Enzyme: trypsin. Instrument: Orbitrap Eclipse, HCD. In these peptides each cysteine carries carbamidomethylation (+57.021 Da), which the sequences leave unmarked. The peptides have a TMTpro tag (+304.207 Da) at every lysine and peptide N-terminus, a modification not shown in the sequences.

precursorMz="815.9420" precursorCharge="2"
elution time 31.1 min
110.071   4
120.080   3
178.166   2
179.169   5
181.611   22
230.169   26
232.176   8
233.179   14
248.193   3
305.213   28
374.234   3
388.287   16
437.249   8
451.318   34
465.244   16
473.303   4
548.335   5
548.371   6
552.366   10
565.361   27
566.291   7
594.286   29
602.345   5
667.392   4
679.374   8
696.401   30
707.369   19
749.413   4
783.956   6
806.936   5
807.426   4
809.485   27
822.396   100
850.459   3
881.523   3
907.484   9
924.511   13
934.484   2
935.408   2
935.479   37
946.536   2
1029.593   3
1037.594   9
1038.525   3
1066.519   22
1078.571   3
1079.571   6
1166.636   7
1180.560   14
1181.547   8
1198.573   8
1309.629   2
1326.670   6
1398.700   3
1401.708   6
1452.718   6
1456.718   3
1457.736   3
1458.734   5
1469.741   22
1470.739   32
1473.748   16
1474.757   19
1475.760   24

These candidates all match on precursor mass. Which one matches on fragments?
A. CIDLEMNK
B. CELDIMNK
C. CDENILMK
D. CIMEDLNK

B, that is, CELDIMNK.

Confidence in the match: confident
Ion assignments: {"305.213": "cleaved tag", "437.249": "a1", "451.318": "y1", "465.244": "b1", "548.335": "y2-NH3", "565.361": "y2", "566.291": "a2", "594.286": "b2", "679.374": "a3", "696.401": "y3", "707.369": "b3", "806.936": "precursor-H2O++", "807.426": "precursor-NH3++", "809.485": "y4", "822.396": "b4", "907.484": "y5-NH3", "924.511": "y5", "935.479": "b5", "1037.594": "y6", "1038.525": "a6", "1066.519": "b6", "1166.636": "y7", "1180.560": "b7"}